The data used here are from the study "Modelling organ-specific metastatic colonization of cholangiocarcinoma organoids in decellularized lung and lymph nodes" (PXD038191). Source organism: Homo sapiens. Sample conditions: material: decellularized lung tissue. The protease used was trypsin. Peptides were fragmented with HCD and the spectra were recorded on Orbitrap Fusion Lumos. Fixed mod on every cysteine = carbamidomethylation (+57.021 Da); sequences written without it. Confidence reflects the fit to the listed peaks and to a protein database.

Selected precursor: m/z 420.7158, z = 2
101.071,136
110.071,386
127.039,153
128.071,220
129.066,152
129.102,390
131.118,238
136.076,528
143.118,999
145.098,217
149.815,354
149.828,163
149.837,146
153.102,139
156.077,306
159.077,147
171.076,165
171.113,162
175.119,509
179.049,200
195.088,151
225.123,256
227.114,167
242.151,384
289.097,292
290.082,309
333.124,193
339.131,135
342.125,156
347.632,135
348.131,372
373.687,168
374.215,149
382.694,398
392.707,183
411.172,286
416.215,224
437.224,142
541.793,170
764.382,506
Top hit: none found